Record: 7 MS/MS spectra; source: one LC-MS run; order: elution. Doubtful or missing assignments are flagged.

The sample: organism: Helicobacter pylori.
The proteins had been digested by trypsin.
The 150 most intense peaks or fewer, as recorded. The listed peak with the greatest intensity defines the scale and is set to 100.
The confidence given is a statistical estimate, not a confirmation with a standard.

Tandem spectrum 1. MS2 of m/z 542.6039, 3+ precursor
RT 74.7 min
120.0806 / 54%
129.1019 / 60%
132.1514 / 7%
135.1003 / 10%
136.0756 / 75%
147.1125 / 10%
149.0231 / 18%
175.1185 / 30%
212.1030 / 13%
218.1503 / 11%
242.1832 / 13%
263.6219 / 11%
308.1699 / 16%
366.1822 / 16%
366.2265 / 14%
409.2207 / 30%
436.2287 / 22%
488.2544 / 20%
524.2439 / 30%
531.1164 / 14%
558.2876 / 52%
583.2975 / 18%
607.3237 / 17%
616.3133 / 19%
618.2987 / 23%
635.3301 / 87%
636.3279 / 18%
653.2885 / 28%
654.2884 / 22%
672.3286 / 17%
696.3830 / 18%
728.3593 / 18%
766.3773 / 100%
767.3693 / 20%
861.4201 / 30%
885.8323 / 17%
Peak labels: 120.0806 (F immonium); 129.1019 (y1-H2O); 147.1125 (y1); 218.1503 (y2); 308.1699 (b2); 436.2287 (b3); 558.2876 (y5); 583.2975 (b4); 672.3286 (y6); 696.3830 (b5)
Peptide: [Carbamidomethyl]-IHQFLEENPNEAK, probability 45%; alternatively IH[Carbamidomethyl]QFLEENPNEAK, probability 30%
Too few site-determining ions to place the modification firmly.
Precursor neutral mass: 1624.790 Da

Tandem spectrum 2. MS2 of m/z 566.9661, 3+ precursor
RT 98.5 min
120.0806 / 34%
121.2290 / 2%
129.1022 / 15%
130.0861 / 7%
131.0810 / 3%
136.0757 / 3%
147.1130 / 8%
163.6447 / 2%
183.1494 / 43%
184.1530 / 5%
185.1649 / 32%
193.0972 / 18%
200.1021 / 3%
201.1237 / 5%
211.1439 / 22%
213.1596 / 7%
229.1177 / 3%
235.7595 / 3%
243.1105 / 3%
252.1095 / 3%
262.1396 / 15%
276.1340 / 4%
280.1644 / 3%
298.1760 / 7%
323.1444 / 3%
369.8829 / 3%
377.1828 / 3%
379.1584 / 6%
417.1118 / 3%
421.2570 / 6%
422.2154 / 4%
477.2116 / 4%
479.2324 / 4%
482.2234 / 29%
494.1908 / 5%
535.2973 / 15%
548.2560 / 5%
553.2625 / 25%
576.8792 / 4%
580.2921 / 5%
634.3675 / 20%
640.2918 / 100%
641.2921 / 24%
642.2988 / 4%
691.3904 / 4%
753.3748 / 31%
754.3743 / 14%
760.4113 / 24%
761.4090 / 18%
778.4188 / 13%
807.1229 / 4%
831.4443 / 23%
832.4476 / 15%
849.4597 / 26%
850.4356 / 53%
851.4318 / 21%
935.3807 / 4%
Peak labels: 129.1022 (y1-H2O); 130.0861 (y1-NH3); 136.0757 (Y immonium); 147.1130 (y1); 183.1494 (internal PL-CO); 184.1530 (internal PL-CO iso1); 185.1649 (a2); 201.1237 (internal LS); 211.1439 (internal PL); 213.1596 (b2); 252.1095 (internal HN); 280.1644 (internal PLS-H2O); 298.1760 (internal PLS); 323.1444 (internal AHN); 421.2570 (b4); 422.2154 (internal VAHN); 482.2234 (y3); 494.1908 (internal SAYD[Carbamidomethyl]); 535.2973 (b5); 553.2625 (y4); 634.3675 (b6); 640.2918 (y5); 641.2921 (y5 iso1); 642.2988 (y5 iso2); 691.3904 (b7); 753.3748 (y6); 754.3743 (y6 iso1); 760.4113 (b8-H2O); 761.4090 (b8-H2O iso1); 778.4188 (b8); 831.4443 (b9-H2O); 832.4476 (b9-H2O iso1); 849.4597 (b9); 850.4356 (y7); 851.4318 (y7 iso1)
Peptide: IVAHNVGSAPLSAYD[Carbamidomethyl]K, probability 60%
Precursor neutral mass: 1697.876 Da

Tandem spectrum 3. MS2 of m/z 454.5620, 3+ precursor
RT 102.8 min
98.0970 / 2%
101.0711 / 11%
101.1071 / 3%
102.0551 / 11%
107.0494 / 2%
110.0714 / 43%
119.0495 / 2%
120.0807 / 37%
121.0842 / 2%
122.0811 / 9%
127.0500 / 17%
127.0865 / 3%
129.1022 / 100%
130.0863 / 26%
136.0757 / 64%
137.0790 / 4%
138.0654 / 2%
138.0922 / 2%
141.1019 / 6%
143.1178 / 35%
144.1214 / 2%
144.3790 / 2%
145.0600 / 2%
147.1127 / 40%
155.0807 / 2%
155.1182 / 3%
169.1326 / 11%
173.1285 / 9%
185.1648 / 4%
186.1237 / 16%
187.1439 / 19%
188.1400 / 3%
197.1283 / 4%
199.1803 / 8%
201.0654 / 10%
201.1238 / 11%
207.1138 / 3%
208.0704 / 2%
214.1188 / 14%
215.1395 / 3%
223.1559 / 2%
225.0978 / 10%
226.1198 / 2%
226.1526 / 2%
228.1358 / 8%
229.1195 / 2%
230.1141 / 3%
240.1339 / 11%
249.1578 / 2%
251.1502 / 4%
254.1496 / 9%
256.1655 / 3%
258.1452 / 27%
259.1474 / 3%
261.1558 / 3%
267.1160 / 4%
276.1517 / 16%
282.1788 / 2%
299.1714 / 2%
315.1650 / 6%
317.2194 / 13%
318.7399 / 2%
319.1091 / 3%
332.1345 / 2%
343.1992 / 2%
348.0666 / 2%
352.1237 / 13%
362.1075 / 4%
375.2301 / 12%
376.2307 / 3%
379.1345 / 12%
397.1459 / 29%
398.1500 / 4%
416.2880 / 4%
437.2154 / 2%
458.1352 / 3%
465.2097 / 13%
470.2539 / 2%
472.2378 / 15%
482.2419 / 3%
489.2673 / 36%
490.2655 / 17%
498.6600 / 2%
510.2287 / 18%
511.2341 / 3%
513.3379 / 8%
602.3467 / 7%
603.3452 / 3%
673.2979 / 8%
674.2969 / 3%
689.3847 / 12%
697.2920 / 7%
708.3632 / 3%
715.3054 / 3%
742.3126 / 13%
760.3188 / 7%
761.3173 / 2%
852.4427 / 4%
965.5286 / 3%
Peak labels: 101.1071 (K immonium); 102.0551 (E immonium); 110.0714 (H immonium); 129.1022 (y1-H2O); 130.0863 (y1-NH3); 136.0757 (Y immonium); 137.0790 (Y immonium iso1); 145.0600 (a1); 147.1127 (y1); 173.1285 (internal SI-CO); 186.1237 (internal NV-CO); 201.1238 (internal SI); 214.1188 (internal NV); 223.1559 (internal HI-CO); 225.0978 (internal SH); 228.1358 (internal IN); 229.1195 (internal VE); 251.1502 (internal HI); 258.1452 (y2-H2O); 259.1474 (y2-H2O iso1); 276.1517 (y2); 315.1650 (internal SIN); 375.2301 (y3); 376.2307 (y3 iso1); 379.1345 (b3-H2O); 397.1459 (b3); 398.1500 (b3 iso1); 437.2154 (b7 2+); 472.2378 (y4-NH3); 489.2673 (y4); 510.2287 (b4); 511.2341 (b4 iso1); 602.3467 (y5); 603.3452 (y5 iso1); 673.2979 (b5); 674.2969 (b5 iso1); 689.3847 (y6); 742.3126 (b6-H2O); 760.3188 (b6); 761.3173 (b6 iso1); 852.4427 (y7); 965.5286 (y8)
Peptide: [Carbamidomethyl]-DSHIYSINVEK, probability 40%; alternatively DSH[Carbamidomethyl]IYSINVEK, probability 30%; alternatively D[Carbamidomethyl]SHIYSINVEK, probability 5%
Too few site-determining ions to place the modification firmly.
Precursor neutral mass: 1360.664 Da

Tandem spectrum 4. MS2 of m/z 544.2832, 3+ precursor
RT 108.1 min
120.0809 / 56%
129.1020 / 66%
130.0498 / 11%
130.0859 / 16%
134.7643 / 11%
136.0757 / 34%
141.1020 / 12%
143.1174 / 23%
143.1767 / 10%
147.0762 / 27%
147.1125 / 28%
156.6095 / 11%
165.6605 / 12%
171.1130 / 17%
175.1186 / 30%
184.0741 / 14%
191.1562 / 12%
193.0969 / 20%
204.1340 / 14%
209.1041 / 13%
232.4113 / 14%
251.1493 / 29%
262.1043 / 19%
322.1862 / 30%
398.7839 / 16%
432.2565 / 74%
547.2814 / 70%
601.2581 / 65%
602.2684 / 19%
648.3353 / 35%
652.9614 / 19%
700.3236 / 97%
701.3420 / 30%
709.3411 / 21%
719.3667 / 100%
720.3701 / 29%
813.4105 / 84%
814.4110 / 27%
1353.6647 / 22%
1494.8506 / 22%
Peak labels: 143.1174 (internal VA-CO); 171.1130 (internal VA); 175.1186 (y1); 432.2565 (y4); 547.2814 (y5); 601.2581 (b5); 648.3353 (y6); 700.3236 (b6); 719.3667 (y7); 720.3701 (y7 iso1); 813.4105 (b7); 814.4110 (b7 iso1)
Peptide: KNDAD[Carbamidomethyl]VLVATDVASR, probability 35%; alternatively KND[Carbamidomethyl]ADVLVATDVASR, probability 35%
Too few site-determining ions to place the modification firmly.
Precursor neutral mass: 1629.828 Da

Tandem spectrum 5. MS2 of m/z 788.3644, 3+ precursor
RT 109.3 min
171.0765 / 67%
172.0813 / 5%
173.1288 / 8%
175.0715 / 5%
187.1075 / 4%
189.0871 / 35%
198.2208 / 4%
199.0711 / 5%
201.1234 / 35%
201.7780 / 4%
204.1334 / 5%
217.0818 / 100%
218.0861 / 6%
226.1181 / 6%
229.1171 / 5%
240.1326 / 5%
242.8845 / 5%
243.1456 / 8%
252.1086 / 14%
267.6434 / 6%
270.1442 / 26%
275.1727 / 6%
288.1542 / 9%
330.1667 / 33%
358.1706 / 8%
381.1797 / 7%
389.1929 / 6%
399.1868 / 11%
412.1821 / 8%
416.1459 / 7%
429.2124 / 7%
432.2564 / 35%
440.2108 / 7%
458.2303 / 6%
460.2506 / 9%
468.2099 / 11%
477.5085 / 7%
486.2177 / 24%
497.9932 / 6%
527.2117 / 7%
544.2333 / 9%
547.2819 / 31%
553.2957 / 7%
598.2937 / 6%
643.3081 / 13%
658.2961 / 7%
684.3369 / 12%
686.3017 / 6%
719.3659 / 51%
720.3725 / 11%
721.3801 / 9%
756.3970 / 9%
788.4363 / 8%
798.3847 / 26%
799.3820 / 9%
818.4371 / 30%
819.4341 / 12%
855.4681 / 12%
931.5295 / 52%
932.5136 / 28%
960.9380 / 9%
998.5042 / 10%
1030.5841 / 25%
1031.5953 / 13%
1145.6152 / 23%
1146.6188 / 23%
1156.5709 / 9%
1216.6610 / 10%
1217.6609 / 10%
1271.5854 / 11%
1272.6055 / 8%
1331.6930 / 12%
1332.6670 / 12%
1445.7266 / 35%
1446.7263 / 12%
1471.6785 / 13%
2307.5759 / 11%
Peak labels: 189.0871 (a2); 199.0711 (b2-H2O); 217.0818 (b2); 218.0861 (b2 iso1); 270.1442 (internal LSS-H2O); 275.1727 (y2); 288.1542 (internal LSS); 330.1667 (b3); 399.1868 (b4-H2O); 460.2506 (y4); 486.2177 (b5-H2O); 547.2819 (y5); 684.3369 (y6); 798.3847 (y7); 799.3820 (y7 iso1)
Peptide: TDLSSLSM[Oxidation]AEDSTPLNHSNAQK isolated at M+1, probability 90%
Modified residues: oxidation on M8; Organism: Helicobacter pylori; Precursor neutral mass: 2362.071 Da (M+1 peak); Stretches of unproven order: T1-D2, S4-L15, N19-A20, Q21-K22

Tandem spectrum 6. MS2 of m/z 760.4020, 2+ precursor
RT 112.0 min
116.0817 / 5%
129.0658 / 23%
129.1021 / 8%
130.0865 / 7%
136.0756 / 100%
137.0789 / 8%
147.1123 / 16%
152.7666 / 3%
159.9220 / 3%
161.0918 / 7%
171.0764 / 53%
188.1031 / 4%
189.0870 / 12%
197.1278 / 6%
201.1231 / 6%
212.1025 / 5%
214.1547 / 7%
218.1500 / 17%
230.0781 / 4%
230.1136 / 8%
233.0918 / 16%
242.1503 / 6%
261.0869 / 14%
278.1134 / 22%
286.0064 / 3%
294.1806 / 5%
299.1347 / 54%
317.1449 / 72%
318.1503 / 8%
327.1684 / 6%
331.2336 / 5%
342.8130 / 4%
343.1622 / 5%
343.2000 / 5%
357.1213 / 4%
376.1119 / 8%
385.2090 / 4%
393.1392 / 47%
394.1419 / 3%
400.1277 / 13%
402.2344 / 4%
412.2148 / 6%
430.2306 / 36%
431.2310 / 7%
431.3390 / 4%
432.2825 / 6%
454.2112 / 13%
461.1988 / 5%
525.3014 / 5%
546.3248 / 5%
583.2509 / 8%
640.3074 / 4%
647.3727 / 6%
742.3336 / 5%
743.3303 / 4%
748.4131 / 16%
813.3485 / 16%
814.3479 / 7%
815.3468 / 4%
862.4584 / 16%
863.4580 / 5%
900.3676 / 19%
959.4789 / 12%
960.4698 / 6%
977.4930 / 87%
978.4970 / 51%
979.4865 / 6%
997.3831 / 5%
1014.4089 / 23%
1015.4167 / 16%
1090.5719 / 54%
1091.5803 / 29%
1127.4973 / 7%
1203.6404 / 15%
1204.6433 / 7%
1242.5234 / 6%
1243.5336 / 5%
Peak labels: 129.1021 (y1-H2O); 130.0865 (y1-NH3); 147.1123 (y1); 161.0918 (a2); 171.0764 (b2-H2O); 189.0870 (b2); 201.1231 (y2-NH3); 212.1025 (internal TQ-H2O); 214.1547 (internal QL-CO); 218.1500 (y2); 230.0781 (internal N[Deamidated]N); 230.1136 (internal TQ); 242.1503 (internal QL); 299.1347 (b3-H2O); 317.1449 (b3); 318.1503 (b3 iso1); 331.2336 (y3); 343.1622 (internal LN[Deamidated]N); 343.2000 (internal TQL); 402.2344 (a4); 412.2148 (b4-H2O); 430.2306 (b4); 431.2310 (b4 iso1); 432.2825 (y4); 525.3014 (b5-H2O); 546.3248 (y5); 647.3727 (y6); 748.4131 (y7); 862.4584 (y8); 863.4580 (y8 iso1); 959.4789 (y9-H2O); 960.4698 (y9-NH3); 977.4930 (y9); 978.4970 (y9 iso1); 1090.5719 (y10); 1091.5803 (y10 iso1)
Peptide: STQLLN[Deamidated]NTTNTLAK, probability 95%
Modified residues: deamidation on N6; Precursor neutral mass: 1518.789 Da; Stretches of unproven order: S1-T2

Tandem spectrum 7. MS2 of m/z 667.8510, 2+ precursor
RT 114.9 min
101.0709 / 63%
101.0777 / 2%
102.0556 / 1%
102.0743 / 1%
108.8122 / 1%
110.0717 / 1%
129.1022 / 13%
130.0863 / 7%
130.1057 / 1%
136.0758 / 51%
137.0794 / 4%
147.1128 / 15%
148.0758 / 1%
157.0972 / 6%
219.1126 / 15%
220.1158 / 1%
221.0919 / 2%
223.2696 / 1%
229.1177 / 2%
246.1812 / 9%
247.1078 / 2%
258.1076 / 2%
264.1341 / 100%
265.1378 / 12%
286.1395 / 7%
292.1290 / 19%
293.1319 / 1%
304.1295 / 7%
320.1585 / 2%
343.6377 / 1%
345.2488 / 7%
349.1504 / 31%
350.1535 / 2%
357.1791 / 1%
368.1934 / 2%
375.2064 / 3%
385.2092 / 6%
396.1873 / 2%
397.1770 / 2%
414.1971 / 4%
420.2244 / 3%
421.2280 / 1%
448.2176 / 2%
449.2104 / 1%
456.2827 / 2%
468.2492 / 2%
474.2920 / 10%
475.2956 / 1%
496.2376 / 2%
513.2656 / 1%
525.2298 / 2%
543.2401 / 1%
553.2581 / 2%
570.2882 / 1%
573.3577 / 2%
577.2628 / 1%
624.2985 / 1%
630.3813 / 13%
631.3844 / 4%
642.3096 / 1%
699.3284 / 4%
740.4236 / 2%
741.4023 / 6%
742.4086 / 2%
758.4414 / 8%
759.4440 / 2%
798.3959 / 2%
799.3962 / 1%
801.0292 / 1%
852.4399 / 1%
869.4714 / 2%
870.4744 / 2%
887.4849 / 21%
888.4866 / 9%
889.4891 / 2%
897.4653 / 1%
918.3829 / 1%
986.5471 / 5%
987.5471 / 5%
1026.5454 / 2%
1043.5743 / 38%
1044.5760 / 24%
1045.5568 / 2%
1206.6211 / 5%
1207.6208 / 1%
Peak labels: 101.0709 (a1); 102.0556 (E immonium); 102.0743 (a1 iso1); 129.1022 (y1-H2O); 130.0863 (y1-NH3); 130.1057 (y1-H2O iso1); 136.0758 (Y immonium); 137.0794 (Y immonium iso1); 147.1128 (y1); 157.0972 (internal GV); 221.0919 (internal YG); 229.1177 (internal VE); 246.1812 (y2); 258.1076 (internal EQ); 264.1341 (a2); 265.1378 (a2 iso1); 286.1395 (internal GVE); 292.1290 (b2); 293.1319 (b2 iso1); 320.1585 (internal YGV); 345.2488 (y3); 349.1504 (b3); 350.1535 (b3 iso1); 357.1791 (internal VEQ); 385.2092 (internal GVEV); 414.1971 (internal GVEQ); 420.2244 (a4); 421.2280 (a4 iso1); 448.2176 (b4); 456.2827 (y4-H2O); 474.2920 (y4); 475.2956 (y4 iso1); 573.3577 (y5); 577.2628 (b5); 630.3813 (y6); 631.3844 (y6 iso1); 740.4236 (y7-H2O); 758.4414 (y7); 759.4440 (y7 iso1); 869.4714 (y8-H2O); 870.4744 (y8-H2O iso1); 887.4849 (y8); 888.4866 (y8 iso1); 889.4891 (y8 iso2); 986.5471 (y9); 987.5471 (y9 iso1); 1026.5454 (y10-NH3); 1043.5743 (y10); 1044.5760 (y10 iso1)
Peptide: [Carbamidomethyl]-AYGVEQGVEVVK, probability 70%
Precursor neutral mass: 1333.687 Da